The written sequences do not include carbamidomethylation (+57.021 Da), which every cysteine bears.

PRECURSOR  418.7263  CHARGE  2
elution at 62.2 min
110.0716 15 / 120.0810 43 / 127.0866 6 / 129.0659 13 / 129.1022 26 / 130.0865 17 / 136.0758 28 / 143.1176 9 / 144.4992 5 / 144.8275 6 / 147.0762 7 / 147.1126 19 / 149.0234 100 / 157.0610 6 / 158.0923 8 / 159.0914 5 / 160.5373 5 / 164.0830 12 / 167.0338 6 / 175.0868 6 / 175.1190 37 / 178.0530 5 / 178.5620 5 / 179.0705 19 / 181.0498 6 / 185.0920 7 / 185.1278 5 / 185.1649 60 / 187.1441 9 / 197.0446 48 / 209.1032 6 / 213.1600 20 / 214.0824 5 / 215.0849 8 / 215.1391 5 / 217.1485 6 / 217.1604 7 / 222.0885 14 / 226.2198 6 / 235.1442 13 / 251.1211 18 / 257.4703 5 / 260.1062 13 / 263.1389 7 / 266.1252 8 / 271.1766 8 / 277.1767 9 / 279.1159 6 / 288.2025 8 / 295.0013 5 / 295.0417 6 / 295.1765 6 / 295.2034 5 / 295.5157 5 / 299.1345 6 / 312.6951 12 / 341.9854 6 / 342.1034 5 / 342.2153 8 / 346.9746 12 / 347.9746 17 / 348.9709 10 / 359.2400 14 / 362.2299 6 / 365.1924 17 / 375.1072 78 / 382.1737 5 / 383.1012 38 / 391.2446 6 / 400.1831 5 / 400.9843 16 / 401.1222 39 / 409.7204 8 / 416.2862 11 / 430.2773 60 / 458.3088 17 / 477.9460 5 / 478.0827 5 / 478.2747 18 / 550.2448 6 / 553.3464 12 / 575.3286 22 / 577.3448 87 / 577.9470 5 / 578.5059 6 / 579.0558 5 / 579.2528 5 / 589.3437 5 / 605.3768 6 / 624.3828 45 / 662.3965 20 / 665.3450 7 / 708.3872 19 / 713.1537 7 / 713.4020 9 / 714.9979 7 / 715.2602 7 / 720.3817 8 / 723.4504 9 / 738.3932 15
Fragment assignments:
175.12	y1
288.20	y2
359.24	y3
430.28	y4
577.34	y5
708.39	y6
129.07	b2
260.11	b3
158.09	y1-NH3
271.18	y2-NH3
342.22	y3-NH3
409.72	precursor-H2O(2+)
120.08	immonium F
Putative peptide: GAMFAALR
Est. probability: 99%
Other contenders: n/a
Elemental formula: C37H61N11O9S
Monoisotopic mass: 835.4374 Da
Matched intensity: 22%
Bond coverage: 6 of 7
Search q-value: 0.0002
Protein match: Predicted tRNA-splicing endonuclease subunit (A0A0F7SIW3)
Observed mass: 835.438 Da
Residues the ladder does not order: G1-A2

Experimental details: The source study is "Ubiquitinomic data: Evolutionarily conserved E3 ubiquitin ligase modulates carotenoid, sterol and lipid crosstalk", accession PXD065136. Species sampled: Phaffia rhodozyma. The digestion used trypsin. Spectra were recorded on Q Exactive HF-X using HCD fragmentation.